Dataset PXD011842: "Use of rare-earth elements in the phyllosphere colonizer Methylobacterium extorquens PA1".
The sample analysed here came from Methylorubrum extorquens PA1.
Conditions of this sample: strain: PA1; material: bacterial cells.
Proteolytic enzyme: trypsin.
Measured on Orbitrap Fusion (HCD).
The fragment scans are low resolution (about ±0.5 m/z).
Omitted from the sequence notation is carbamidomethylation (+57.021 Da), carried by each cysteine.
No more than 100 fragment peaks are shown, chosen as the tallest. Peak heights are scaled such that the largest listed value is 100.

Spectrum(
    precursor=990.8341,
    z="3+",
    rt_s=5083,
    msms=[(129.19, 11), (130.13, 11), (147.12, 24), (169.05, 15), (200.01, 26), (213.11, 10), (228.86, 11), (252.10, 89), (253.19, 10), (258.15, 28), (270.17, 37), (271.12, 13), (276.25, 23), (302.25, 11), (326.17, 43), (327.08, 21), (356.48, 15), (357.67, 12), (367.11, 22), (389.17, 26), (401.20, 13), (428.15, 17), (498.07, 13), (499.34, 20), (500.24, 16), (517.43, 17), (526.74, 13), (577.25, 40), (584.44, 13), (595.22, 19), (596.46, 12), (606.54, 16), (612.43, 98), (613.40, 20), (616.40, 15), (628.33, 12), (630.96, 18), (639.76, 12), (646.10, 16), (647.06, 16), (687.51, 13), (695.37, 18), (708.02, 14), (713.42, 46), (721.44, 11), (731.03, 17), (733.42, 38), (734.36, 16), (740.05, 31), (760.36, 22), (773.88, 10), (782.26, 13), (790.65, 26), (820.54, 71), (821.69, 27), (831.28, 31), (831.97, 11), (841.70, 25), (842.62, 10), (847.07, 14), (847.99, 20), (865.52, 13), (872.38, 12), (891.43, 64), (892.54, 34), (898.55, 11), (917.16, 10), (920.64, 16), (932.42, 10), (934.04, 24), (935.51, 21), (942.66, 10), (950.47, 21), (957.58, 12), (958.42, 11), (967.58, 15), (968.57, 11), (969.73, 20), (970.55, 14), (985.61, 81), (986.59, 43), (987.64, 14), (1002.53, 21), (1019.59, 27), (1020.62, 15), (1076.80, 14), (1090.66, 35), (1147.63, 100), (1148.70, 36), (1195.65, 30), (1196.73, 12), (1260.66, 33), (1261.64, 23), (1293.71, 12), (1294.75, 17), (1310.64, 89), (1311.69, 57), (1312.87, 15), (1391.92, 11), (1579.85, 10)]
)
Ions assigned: 147.12 = y1, 276.25 = y2, 389.17 = y3, 517.43 = y4, 733.42 = y6, 820.54 = y7, 891.43 = y8, 1019.59 = y9, 1090.66 = y10, 1147.63 = y11, 1260.66 = y12, 630.96 = y12^2, 831.28 = y16^2, 499.34 = b4, 612.43 = b5, 713.42 = b6, 898.55 = b8, 985.61 = b9, 1195.65 = b11, 1310.64 = b12, 740.05 = b14^2, 1579.85 = b15, 790.65 = b15^2, 129.19 = y1-H2O, 130.13 = y1-NH3, 258.15 = y2-H2O, 628.33 = y5-H2O, 1002.53 = y9-NH3, 1293.71 = b12-NH3, 731.03 = b14-H2O^2, 847.07 = b16-H2O^2, 584.44 = a5, 957.58 = a9, 967.58 = b9-H2O or b19-H2O^2, 613.40 = b5 iso1, 734.36 = y6 iso1, 821.69 = y7 iso1, 892.54 = y8 iso1, 986.59 = b9 iso1, 1020.62 = y9 iso1, 1148.70 = y11 iso1, 1196.73 = b11 iso1, 1261.64 = y12 iso1, 1311.69 = b12 iso1
Top candidate: [Carbamyl]-RVEAITQGSPLDPATMIGAQASSEQLEK
Match probability: 0.80
Observed mass: 2969.480 Da